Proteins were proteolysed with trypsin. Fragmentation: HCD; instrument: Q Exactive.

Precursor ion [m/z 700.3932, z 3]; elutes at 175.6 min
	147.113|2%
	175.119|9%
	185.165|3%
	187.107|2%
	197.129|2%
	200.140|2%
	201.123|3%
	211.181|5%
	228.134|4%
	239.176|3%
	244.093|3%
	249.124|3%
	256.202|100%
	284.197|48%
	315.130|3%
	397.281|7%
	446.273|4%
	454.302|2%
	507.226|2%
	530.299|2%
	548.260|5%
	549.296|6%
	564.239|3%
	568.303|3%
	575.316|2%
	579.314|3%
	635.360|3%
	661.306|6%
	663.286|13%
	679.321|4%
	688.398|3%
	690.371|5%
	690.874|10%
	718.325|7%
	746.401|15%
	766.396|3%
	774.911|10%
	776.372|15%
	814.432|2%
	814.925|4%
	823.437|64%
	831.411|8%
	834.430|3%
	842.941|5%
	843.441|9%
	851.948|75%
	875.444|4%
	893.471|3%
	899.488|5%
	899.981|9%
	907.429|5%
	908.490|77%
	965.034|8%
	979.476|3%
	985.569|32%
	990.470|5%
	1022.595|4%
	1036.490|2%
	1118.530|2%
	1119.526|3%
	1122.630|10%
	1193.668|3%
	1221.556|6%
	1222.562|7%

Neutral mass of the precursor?
With 1.00728 as the proton mass, (m/z − 1.00728) × 3 = 2098.158 Da.

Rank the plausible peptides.
(cam)-LLLGPGPSNAHPTVLEALSR
Confidence: high

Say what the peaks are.
256.202 a2
908.490 y18++
851.948 y17++
823.437 y16++
284.197 b2
985.569 y9
746.401 y14++
1122.630 y10
774.911 y15++
843.441 y17-NH3++
899.981 y18-NH3++
175.119 y1
965.034 y19++
397.281 b3
549.296 b11-NH3++
842.941 y17-H2O++
899.488 y18-H2O++
814.925 y16-NH3++
446.273 y4
1193.668 y11
568.303 y17+++
688.398 y6
201.123 TV internal
766.396 y15-NH3++
454.302 b4
814.432 y16-H2O++
575.316 y5